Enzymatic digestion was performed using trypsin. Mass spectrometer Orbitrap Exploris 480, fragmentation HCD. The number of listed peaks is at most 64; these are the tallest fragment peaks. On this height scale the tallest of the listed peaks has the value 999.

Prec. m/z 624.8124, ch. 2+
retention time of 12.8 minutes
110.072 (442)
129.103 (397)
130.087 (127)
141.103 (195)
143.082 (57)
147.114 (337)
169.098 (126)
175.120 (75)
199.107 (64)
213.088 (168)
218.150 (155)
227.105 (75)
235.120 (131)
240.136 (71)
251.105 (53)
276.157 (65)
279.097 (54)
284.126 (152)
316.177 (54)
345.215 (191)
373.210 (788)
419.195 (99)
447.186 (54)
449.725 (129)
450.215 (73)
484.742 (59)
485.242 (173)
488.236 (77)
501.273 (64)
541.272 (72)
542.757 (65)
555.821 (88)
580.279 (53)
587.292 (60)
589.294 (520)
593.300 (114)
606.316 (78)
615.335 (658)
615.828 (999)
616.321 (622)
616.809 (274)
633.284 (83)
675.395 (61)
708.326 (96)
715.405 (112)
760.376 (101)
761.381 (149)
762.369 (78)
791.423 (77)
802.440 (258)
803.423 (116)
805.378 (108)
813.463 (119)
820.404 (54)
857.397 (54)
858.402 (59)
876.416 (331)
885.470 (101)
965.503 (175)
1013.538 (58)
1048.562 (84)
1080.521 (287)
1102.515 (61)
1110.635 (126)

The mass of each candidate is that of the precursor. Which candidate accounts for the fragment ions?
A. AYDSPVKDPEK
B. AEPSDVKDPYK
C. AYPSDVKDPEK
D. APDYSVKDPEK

Select D (APDYSVKDPEK). Number of matched b and y ions: 11 for A, 3 for B, 12 for C and 17 for D.

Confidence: near certain
Ions assigned: y1-H2O 129.103 | y1-NH3 130.087 | a2 141.103 | y1 147.114 | b2 169.098 | PE-CO internal 199.107 | PD internal 213.088 | PE internal 227.105 | YS internal 251.105 | y2 276.157 | DY internal 279.097 | b3 284.126 | y3 373.210 | a4 419.195 | b4 447.186 | y4 488.236 | b10-H2O++ 542.757 | y10-H2O++ 580.279 | y10++ 589.294 | y5 616.321 | b6 633.284 | y6 715.405 | b7 761.381 | y7 802.440 | b8-H2O 858.402 | b8 876.416 | y8 965.503 | y9 1080.521 | b10 1102.515